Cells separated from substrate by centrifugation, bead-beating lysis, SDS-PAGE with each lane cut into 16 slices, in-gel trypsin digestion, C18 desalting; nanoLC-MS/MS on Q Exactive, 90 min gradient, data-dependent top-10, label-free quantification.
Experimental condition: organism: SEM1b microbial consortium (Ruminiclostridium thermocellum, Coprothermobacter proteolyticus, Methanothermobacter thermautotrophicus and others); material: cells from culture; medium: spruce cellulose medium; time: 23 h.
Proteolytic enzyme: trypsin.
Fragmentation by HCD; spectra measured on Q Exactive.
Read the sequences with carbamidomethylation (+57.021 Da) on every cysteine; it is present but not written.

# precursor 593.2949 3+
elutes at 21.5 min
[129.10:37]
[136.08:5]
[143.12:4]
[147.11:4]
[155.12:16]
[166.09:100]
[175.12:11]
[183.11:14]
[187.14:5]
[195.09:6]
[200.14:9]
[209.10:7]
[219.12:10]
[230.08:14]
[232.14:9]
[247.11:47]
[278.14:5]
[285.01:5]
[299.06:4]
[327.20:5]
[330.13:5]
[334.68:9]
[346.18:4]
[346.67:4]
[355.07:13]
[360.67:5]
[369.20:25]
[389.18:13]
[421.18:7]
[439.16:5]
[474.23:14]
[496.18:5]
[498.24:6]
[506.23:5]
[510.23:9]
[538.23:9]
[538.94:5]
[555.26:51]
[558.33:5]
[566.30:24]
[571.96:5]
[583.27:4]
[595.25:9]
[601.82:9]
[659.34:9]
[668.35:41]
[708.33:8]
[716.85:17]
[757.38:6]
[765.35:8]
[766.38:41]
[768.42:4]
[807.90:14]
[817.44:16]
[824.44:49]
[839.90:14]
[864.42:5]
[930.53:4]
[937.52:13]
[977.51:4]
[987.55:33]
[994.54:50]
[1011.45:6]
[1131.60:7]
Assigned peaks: 175.12 is y_1 +R | 232.14 is y_2 +G | 369.20 is y_3 +H | 498.24 is y_4 +E | 555.26 is y_5 +G | 278.14 is y_5^2+ | 668.35 is y_6 +I | 334.68 is y_6^2+ | 824.44 is y_8 +GV | 937.52 is y_9 +L | 994.54 is y_10 +G | 1131.60 is y_11 +H | 566.30 is y_11^2+ | 601.82 is y_12^2+ +A | 659.34 is y_13^2+ +D | 716.85 is y_14^2+ +D | 766.38 is y_15^2+ +V | 839.90 is y_16^2+ +M[+15.9949] | 247.11 is b_2 +VM[+15.9949] | 346.18 is b_3 +V | 421.18 is b_8^2+ | 1011.45 is b_10 +LG | 506.23 is b_10^2+ | 977.51 is y_10-NH3 | 708.33 is y_14-NH3^2+ | 757.38 is y_15-H2O^2+ | 807.90 is y_16-CH4SO^2+ | 183.11 is b_2-CH4SO | 583.27 is b_6-CH4SO | 219.12 is a_2 | 571.96 is precursor-CH4SO^3+ | 195.09 is int(HG) | 209.10 is int(AH) | 327.20 is int(GLGV) | 330.13 is int(VDD) | 439.16 is int(DDAH)
What it could be:
#1 VM[+15.9949]VDDAHGLGVIGEHGR (confidence 0.99)
Mods: oxidation on M2 | Bond coverage: 16 of 16 | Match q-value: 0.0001 | Protein match: Putative 8-amino-7-oxononanoate synthase/2-amino-3-ketobutyrate coenzyme A ligase (Cst_c23550, L7VM73) | Protein positions: 204-220 | Observed mass: 1776.863 Da